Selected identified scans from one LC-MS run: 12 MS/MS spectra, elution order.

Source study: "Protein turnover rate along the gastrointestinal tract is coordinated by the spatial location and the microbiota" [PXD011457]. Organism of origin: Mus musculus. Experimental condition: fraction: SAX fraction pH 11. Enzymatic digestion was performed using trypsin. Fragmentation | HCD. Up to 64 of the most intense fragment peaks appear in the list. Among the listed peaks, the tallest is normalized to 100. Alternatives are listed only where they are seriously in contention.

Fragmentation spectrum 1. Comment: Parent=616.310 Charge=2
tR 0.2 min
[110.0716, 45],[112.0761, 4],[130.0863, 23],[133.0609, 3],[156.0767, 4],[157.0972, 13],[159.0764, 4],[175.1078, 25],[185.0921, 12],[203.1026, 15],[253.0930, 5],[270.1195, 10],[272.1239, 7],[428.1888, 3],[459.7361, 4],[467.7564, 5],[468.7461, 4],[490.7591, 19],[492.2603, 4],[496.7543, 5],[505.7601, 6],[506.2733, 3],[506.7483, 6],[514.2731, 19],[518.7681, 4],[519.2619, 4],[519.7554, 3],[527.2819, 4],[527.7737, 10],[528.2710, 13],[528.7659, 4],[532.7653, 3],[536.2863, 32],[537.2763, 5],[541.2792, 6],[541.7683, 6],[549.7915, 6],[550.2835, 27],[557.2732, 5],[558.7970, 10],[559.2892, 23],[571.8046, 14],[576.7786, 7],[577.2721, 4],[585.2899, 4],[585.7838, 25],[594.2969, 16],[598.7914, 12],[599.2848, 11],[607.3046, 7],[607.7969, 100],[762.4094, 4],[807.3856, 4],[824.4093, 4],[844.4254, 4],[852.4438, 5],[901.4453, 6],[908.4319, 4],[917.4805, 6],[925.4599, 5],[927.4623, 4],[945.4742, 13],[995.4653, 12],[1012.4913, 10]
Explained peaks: 110.0716 (imm. H), 133.0609 (y1), 159.0764 (internal GT), 175.1078 (a2), 185.0921 (b2-H2O), 203.1026 (b2), 253.0930 (y2-NH3), 270.1195 (y2), 272.1239 (b3-H2O), 428.1888 (y4), 506.7483 (y9-NH3 2+), 541.2792 (b10-H2O 2+), 541.7683 (b10-NH3 2+), 550.2835 (b10 2+), 557.2732 (y10-NH3 2+), 607.3046 (prec-H2O 2+), 607.7969 (prec-NH3 2+), 824.4093 (y7-NH3), 844.4254 (b8-NH3), 925.4599 (y8-NH3), 945.4742 (b9-NH3), 1012.4913 (y9-NH3)
Match: TTSTTRRGTHN, 90%
Elemental formula: C47H82N20O19
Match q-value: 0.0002

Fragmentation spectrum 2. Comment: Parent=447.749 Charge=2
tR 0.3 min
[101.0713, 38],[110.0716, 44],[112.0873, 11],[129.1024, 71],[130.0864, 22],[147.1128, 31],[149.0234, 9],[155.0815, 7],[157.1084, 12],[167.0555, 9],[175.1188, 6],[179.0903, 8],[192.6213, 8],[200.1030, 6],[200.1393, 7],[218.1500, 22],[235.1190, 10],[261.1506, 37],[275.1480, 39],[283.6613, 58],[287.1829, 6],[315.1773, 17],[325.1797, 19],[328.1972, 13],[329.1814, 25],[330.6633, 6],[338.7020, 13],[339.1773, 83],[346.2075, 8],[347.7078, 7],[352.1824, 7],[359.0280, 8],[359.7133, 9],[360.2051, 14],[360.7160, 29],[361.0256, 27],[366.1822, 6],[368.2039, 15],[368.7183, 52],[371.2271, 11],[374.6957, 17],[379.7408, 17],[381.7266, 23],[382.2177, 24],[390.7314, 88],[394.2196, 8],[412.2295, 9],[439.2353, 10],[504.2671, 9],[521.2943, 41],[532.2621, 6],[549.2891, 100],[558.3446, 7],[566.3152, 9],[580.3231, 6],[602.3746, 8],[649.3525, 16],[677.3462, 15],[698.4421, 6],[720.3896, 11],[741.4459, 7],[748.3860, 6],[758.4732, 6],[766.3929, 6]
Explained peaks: 101.0713 (imm. Q), 110.0716 (imm. H), 112.0873 (imm. R-NH3), 129.1024 (y1-H2O), 130.0864 (y1-NH3), 147.1128 (y1), 200.1393 (y2-H2O), 218.1500 (y2), 275.1480 (b5 2+), 287.1829 (a3), 315.1773 (b3), 328.1972 (y3-H2O), 329.1814 (y3-NH3), 330.6633 (b6-NH3 2+), 339.1773 (b6 2+), 346.2075 (y3), 366.1822 (b7-NH3 2+), 374.6957 (b7 2+), 394.2196 (b4-H2O), 412.2295 (b4), 439.2353 (prec-NH3 2+), 521.2943 (a5), 532.2621 (b5-NH3), 549.2891 (b5), 580.3231 (y5), 649.3525 (a6), 677.3462 (b6), 720.3896 (a7), 748.3860 (b7)
Match: RGTPHQAK, 99%
Elemental formula: C37H63N15O11
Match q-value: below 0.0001

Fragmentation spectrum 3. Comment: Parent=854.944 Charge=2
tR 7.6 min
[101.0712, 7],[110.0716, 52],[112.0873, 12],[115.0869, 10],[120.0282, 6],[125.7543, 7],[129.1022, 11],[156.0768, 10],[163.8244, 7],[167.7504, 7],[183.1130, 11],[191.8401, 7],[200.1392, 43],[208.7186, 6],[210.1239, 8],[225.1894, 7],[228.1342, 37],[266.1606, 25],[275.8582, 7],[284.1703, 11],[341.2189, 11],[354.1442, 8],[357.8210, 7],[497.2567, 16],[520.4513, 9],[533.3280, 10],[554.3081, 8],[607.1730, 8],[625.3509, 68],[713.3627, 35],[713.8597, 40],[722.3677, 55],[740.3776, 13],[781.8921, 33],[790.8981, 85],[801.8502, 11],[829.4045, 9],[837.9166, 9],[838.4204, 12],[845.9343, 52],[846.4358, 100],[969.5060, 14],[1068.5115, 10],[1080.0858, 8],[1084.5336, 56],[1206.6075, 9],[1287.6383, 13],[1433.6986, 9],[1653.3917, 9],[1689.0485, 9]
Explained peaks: 101.0712 (a1), 110.0716 (imm. H), 112.0873 (imm. R-NH3), 129.1022 (y1-H2O), 200.1392 (a2), 210.1239 (b2-H2O), 228.1342 (b2), 266.1606 (y2-H2O), 284.1703 (y2), 341.2189 (b3), 625.3509 (y5), 713.3627 (b12 2+), 713.8597 (b12 2+ M+1), 722.3677 (y6-H2O), 740.3776 (y6), 781.8921 (b13 2+), 845.9343 (prec-H2O 2+), 846.4358 (prec-NH3 2+), 969.5060 (b8), 1084.5336 (b9)
Match: QVIQQRSEDNARHK, 90%
Elemental formula: C69H117N27O24
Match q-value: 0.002

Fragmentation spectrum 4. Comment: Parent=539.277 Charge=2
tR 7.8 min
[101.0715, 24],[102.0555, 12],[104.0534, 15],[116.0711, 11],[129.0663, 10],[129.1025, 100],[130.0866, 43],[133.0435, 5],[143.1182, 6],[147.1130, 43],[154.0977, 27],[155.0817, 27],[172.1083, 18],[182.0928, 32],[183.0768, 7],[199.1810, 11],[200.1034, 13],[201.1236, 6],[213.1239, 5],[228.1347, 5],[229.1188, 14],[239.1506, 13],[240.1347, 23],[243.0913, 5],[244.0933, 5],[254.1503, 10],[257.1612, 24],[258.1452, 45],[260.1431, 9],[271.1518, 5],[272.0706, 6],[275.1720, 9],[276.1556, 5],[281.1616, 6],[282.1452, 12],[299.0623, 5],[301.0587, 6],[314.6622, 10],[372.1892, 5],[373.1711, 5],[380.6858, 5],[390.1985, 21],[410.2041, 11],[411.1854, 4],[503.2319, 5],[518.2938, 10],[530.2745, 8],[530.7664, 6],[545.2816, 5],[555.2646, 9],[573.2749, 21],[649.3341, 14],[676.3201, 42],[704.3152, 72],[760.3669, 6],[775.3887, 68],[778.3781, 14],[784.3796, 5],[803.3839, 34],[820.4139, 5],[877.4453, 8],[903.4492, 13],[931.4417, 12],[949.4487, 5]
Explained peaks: 101.0715 (imm. Q), 104.0534 (imm. M), 129.1025 (y1-H2O), 130.0866 (y1-NH3), 147.1130 (y1), 257.1612 (y2-H2O), 258.1452 (y2-NH3), 271.1518 (b3), 275.1720 (y2), 530.2745 (prec-H2O 2+), 530.7664 (prec-NH3 2+), 545.2816 (a7), 555.2646 (b7-H2O), 573.2749 (b7), 676.3201 (a8), 704.3152 (b8), 775.3887 (a9), 803.3839 (b9), 903.4492 (a10), 931.4417 (b10)
Match: GGRGSASMVQK, 95%
Elemental formula: C42H76N16O15S
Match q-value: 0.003
Likely co-fragmented peptide: QAVEMKNEK (2+), giving 200.1034 (b2), 276.1556 (y2), 390.1985 (y3), 518.2938 (y4), 649.3341 (y5), 778.3781 (y6), 877.4453 (y7)

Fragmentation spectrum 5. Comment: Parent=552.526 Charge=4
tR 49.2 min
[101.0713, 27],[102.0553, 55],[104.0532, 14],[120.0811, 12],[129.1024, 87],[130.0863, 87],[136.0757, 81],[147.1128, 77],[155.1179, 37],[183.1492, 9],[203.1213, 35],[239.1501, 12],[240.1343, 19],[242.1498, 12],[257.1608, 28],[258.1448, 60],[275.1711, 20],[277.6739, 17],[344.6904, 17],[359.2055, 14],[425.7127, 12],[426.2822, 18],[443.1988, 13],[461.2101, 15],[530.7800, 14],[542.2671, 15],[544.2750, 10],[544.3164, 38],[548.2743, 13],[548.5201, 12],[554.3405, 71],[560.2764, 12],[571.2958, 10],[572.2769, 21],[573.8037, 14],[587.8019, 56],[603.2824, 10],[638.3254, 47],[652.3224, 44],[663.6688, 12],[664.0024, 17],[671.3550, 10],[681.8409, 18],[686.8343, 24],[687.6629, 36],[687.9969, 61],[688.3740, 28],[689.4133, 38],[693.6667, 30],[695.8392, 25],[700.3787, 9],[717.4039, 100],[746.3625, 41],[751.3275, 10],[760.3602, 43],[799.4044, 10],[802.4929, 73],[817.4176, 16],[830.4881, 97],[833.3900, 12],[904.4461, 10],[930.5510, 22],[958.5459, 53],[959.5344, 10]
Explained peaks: 102.0553 (imm. E), 104.0532 (imm. M), 120.0811 (imm. F), 129.1024 (y1-H2O), 130.0863 (y1-NH3), 147.1128 (y1), 203.1213 (a2), 344.6904 (y6 2+), 425.7127 (b6 2+), 443.1988 (internal NRGD), 530.7800 (b8 2+), 548.2743 (prec-NH3 4+), 548.5201 (prec-NH3 4+ M+1), 571.2958 (y5-H2O), 572.2769 (y5-NH3), 587.8019 (b9 2+), 652.3224 (b10 2+), 686.8343 (b11-H2O 2+), 687.6629 (b17 3+), 687.9969 (b17 3+ M+1), 688.3740 (y6), 695.8392 (b11 2+), 760.3602 (b12 2+), 799.4044 (y7-H2O), 817.4176 (y7), 833.3900 (b6-NH3), 904.4461 (y8)
Match: VMC[Carbamidomethyl]RFRPLNESEVNRGDK, 90%
Elemental formula: C91H151N31O29S2
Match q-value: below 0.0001

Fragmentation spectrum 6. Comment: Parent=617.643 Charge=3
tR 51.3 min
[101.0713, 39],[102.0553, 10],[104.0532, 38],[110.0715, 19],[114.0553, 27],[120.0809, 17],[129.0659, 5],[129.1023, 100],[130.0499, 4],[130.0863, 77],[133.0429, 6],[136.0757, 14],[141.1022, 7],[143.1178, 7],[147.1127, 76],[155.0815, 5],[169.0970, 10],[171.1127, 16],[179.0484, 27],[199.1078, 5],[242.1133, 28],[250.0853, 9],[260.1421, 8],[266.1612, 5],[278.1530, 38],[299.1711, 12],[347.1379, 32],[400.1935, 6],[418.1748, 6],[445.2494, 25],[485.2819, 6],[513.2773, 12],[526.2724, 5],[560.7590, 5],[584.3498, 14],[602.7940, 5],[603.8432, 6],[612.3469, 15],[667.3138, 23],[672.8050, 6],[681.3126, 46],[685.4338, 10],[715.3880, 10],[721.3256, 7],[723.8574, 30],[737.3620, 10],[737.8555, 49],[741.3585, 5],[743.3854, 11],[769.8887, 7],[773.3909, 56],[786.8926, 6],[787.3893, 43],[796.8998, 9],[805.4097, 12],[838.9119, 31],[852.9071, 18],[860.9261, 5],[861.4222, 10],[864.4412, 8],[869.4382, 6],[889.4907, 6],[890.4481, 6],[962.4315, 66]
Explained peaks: 101.0713 (imm. Q), 102.0553 (imm. E), 104.0532 (imm. M), 114.0553 (b1), 129.0659 (internal AG), 129.1023 (y1-H2O), 130.0863 (y1-NH3), 136.0757 (imm. Y), 147.1127 (y1), 242.1133 (b2), 260.1421 (y2-H2O), 278.1530 (y2), 400.1935 (internal NRE), 445.2494 (y7 2+), 513.2773 (internal NREI), 526.2724 (b5), 667.3138 (b7-NH3), 672.8050 (b12-NH3 2+), 681.3126 (b12 2+), 737.8555 (b13 2+), 769.8887 (y13 2+), 787.3893 (b14 2+), 796.8998 (y14-NH3 2+), 805.4097 (y14 2+), 852.9071 (b15 2+), 860.9261 (y15-NH3 2+), 861.4222 (y15-NH3 2+ M+1), 869.4382 (y15 2+), 889.4907 (y7), 962.4315 (b9)
Match: [Acetyl]-AQAGRTGYDNREIVMK, 99%
Elemental formula: C77H127N25O26S
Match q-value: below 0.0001

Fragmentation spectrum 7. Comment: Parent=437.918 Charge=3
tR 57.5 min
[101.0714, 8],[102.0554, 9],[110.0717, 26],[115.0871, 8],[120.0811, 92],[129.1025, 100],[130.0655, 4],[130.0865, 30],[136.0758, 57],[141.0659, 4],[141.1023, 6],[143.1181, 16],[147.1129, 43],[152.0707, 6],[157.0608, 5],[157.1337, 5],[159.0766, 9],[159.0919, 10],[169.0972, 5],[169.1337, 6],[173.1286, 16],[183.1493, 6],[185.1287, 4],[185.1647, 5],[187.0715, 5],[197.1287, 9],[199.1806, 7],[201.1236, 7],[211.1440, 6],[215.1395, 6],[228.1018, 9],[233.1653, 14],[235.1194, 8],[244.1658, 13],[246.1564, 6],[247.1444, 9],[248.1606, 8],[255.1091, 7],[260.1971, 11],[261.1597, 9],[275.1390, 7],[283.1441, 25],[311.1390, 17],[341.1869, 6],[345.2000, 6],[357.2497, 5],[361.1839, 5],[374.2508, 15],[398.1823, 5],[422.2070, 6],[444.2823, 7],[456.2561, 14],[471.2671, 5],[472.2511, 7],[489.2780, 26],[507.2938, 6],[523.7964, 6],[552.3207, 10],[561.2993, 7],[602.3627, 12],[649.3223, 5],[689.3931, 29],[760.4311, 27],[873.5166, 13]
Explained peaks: 120.0811 (imm. F), 129.1025 (y1-H2O), 130.0865 (y1-NH3), 136.0758 (imm. Y), 141.0659 (internal AS-H2O), 147.1129 (y1), 157.1337 (internal LA-CO), 159.0766 (internal AS), 185.1287 (internal LA), 201.1236 (y2-NH3), 233.1653 (internal FL-CO), 261.1597 (internal FL), 275.1390 (b2-NH3), 283.1441 (internal YF-CO), 311.1390 (internal YF), 345.2000 (y6 2+), 374.2508 (y3), 422.2070 (b3-NH3), 456.2561 (internal LDRA), 471.2671 (y4-H2O), 472.2511 (y4-NH3), 489.2780 (y4), 552.3207 (b4), 602.3627 (y5), 689.3931 (y6), 760.4311 (y7), 873.5166 (y8)
Match: KYFLASLDRAK, 99%
Elemental formula: C61H98N16O16
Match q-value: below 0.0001

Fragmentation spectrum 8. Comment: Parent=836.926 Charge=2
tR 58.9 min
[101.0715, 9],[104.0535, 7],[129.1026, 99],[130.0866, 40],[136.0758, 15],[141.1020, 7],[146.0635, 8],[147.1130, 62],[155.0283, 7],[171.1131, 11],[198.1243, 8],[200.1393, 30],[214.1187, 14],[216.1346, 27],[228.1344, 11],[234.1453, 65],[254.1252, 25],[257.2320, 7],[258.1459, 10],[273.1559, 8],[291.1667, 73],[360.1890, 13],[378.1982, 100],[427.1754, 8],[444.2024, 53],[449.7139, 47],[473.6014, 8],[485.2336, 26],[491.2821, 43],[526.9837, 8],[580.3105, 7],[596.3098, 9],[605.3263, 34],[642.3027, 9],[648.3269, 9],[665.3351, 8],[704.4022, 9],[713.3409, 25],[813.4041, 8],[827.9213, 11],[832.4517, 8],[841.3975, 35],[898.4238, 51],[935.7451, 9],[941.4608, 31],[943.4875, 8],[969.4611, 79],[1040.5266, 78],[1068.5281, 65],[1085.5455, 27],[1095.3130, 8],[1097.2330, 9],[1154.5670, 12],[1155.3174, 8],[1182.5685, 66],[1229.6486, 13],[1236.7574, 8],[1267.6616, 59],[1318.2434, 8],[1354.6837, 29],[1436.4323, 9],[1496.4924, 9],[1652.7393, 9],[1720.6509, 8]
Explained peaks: 101.0715 (imm. Q), 104.0535 (imm. M), 129.1026 (y1-H2O), 130.0866 (y1-NH3), 146.0635 (a1), 147.1130 (y1), 171.1131 (internal AV), 200.1393 (internal NL-CO), 214.1187 (internal VN), 216.1346 (y2-H2O), 228.1344 (internal NL), 234.1453 (y2), 258.1459 (internal LSG), 273.1559 (y3-H2O), 291.1667 (y3), 360.1890 (y4-H2O), 378.1982 (y4), 427.1754 (b3-NH3), 444.2024 (b3), 449.7139 (b8 2+), 485.2336 (b9 2+), 491.2821 (y5), 605.3263 (y6), 642.3027 (b5), 648.3269 (b12 2+), 713.3409 (b6), 813.4041 (a7), 827.9213 (prec-H2O 2+), 832.4517 (y9), 841.3975 (b7), 898.4238 (b8), 941.4608 (a9), 943.4875 (y10-NH3), 969.4611 (b9), 1040.5266 (a10), 1068.5281 (b10), 1154.5670 (a11), 1182.5685 (b11), 1229.6486 (y13)
Match: [Acetyl]-MNRPTAQGAVNLSGSK, 99%
Elemental formula: C68H117N23O24S
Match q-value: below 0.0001

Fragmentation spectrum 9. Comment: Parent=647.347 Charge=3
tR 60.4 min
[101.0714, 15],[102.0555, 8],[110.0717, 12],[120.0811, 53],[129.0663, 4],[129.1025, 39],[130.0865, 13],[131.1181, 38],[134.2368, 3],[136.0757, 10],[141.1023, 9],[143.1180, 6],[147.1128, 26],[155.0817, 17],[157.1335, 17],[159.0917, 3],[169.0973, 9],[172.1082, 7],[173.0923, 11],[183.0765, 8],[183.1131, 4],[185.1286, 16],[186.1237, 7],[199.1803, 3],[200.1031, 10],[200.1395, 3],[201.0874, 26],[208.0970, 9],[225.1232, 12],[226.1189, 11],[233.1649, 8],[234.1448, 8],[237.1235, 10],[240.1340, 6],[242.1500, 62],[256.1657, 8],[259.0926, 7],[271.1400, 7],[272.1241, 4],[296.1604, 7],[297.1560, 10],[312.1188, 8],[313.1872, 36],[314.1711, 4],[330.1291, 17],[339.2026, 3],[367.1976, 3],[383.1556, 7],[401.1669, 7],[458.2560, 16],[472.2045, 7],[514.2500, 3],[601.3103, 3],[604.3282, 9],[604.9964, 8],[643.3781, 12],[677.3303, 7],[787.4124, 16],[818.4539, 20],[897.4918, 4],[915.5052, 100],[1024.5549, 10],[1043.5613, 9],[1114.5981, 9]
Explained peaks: 101.0714 (imm. Q), 102.0555 (imm. E), 129.1025 (y1-H2O), 130.0865 (y1-NH3), 136.0757 (imm. Y), 147.1128 (y1), 200.1395 (y2-H2O), 225.1232 (b2-NH3), 242.1500 (b2), 256.1657 (internal ALA), 271.1400 (internal AAQ), 272.1241 (internal EAA), 296.1604 (b3-NH3), 297.1560 (internal AQP), 312.1188 (internal AEE-H2O), 313.1872 (b3), 314.1711 (internal LAE), 330.1291 (internal AEE), 401.1669 (internal AEEA), 458.2560 (y8 2+), 601.3103 (internal PPSRY), 818.4539 (y7), 897.4918 (y8-H2O), 915.5052 (y8), 1043.5613 (y9), 1114.5981 (y10)
Match: LQALAEEAAQPPSRYPAK, 90%
Elemental formula: C86H138N24O27
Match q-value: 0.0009

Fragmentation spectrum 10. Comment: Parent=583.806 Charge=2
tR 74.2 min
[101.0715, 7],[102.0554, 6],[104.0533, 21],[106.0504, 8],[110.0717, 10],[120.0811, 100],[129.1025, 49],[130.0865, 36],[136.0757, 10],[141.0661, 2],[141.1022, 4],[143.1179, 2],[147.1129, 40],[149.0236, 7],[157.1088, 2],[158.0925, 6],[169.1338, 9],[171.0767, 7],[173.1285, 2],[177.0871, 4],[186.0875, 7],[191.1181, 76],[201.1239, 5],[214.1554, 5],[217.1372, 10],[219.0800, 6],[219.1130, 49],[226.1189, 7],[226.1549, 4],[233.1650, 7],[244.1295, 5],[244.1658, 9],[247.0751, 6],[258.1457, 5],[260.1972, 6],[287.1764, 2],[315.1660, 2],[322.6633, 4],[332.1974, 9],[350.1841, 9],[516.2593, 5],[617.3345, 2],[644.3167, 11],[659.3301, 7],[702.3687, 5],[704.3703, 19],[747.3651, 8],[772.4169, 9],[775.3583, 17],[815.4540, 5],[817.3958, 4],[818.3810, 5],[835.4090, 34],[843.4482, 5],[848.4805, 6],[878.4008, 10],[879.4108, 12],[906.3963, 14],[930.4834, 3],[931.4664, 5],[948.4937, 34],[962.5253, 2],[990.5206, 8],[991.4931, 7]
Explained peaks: 104.0533 (imm. M), 106.0504 (y1), 120.0811 (imm. F), 158.0925 (internal NA-CO), 177.0871 (y2), 186.0875 (internal NA), 191.1181 (a2), 219.0800 (internal MS), 219.1130 (b2), 332.1974 (b3), 617.3345 (y6), 704.3703 (y7), 817.3958 (y8-H2O), 818.3810 (y8-NH3), 835.4090 (y8), 930.4834 (y9-H2O), 931.4664 (y9-NH3), 948.4937 (y9), 962.5253 (a9), 990.5206 (b9)
Match: AFLMSRGLNAS, 98%
Elemental formula: C50H83N15O15S
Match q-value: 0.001

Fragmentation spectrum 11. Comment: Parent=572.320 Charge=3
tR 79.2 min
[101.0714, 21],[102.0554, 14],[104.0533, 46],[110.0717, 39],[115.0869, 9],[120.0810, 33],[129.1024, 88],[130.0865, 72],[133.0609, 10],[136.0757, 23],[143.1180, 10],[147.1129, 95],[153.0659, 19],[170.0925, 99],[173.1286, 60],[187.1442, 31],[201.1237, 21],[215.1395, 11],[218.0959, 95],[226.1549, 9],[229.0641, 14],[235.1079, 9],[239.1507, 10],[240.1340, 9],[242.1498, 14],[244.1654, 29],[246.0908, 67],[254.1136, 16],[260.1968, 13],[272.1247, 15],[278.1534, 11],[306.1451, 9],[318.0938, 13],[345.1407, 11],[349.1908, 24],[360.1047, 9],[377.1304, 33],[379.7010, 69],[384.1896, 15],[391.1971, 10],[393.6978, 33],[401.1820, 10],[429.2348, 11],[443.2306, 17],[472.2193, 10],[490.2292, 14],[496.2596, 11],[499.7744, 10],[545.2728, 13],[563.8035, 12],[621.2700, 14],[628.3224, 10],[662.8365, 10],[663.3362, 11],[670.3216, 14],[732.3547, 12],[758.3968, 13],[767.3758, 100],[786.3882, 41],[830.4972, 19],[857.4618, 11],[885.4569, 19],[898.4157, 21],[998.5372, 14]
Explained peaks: 101.0714 (imm. Q), 102.0554 (imm. E), 110.0717 (imm. H), 129.1024 (y1-H2O), 130.0865 (y1-NH3), 136.0757 (imm. Y), 147.1129 (y1), 173.1286 (a2), 187.1442 (y3 2+), 201.1237 (b2), 260.1968 (y2), 345.1407 (internal QES), 393.6978 (b6 2+), 443.2306 (b7 2+), 499.7744 (b8 2+), 563.8035 (b9 2+), 628.3224 (b10 2+), 662.8365 (b11-H2O 2+), 663.3362 (b11-H2O 2+ M+1), 758.3968 (a6), 786.3882 (b6), 830.4972 (y7), 857.4618 (a7), 885.4569 (b7), 998.5372 (b8)
Match: SIERYHVLQESLIK, 99%
Elemental formula: C77H127N21O23
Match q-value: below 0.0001

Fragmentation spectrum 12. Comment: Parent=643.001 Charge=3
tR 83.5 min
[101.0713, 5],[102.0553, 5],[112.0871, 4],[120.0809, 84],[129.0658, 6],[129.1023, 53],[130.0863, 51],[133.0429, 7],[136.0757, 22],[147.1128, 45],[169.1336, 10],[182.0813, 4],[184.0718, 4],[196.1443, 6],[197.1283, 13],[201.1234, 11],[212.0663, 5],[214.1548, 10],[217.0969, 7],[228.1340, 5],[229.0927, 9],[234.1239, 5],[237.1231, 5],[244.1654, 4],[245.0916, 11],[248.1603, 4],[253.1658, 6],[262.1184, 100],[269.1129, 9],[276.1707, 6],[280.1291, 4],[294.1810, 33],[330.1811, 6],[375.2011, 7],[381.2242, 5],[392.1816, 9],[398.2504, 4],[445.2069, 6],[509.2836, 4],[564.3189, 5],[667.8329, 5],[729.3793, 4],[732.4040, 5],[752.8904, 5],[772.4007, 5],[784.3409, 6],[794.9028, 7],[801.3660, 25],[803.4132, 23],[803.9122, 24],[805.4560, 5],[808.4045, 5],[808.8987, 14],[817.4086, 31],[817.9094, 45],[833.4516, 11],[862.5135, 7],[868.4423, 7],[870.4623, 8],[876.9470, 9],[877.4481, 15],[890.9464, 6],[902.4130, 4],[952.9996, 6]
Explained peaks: 101.0713 (a1), 102.0553 (imm. E), 112.0871 (imm. R-NH3), 120.0809 (imm. F), 129.1023 (y1-H2O), 130.0863 (y1-NH3), 133.0429 (imm. C(cam)), 136.0757 (imm. Y), 147.1128 (y1), 214.1548 (a2), 276.1707 (y2-H2O), 294.1810 (y2), 381.2242 (b3-NH3), 392.1816 (b6-H2O 2+), 398.2504 (b3), 509.2836 (b4-NH3), 667.8329 (b10 2+), 732.4040 (y6-NH3), 752.8904 (b12 2+), 784.3409 (b6-NH3), 801.3660 (b6), 808.4045 (b13-H2O 2+), 808.8987 (b13-NH3 2+), 817.4086 (b13 2+), 817.9094 (b13 2+ M+1), 862.5135 (y7), 890.9464 (b14 2+), 902.4130 (b7)
Match: QIRQC[Carbamidomethyl]DTYLRLGEFK, 99%
Elemental formula: C84H135N25O25S
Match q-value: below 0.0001